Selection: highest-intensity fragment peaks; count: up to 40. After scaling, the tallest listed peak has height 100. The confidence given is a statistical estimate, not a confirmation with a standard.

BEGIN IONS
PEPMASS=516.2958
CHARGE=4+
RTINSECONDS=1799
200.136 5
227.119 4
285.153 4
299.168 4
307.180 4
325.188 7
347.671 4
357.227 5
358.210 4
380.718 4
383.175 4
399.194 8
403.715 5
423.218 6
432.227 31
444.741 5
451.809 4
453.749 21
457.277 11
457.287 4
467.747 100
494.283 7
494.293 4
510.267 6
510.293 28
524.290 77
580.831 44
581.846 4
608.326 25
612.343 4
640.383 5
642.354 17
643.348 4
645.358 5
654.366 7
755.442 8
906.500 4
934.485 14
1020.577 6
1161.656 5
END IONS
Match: SIRHNPTGAILFLGQVNKP (confidence 99%)
PTMs: none
Molecular formula: C93H152N28O25
Mass error: +2.8 ppm
Backbone bonds with an ion: 12 of 18
Protein match: Glia-derived nexin (Serpine2, Q07235)
Protein positions: 379-397
Taxon: Mus musculus
Observed mass: 2061.154 Da
Residues the ladder does not order: S1-R3, P6-T7, G14-Q15, N17-P19
Identified fragments: 467.747 [b9++]; 524.290 [b10++]; 580.831 [b11++]; 432.227 [b8++]; 608.326 [b5]; 642.354 [y6]; 934.485 [b9]; 457.277 [y4]; 755.442 [y7]; 654.366 [b12++]; 494.283 [b4]; 423.218 [b8-H2O++]; 357.227 [b3]; 403.715 [b7++]; 645.358 [b12-H2O++]; 358.210 [y3]

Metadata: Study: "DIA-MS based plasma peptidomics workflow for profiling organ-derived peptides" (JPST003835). The biological material was derived from Mus musculus. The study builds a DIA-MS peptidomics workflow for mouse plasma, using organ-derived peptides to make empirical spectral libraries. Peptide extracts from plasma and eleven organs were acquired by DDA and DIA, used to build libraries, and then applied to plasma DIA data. Recorded for this sample: material: kidney; extract: endogenous peptide extract. No protease was used to prepare these peptides. Source instrument: timsTOF HT.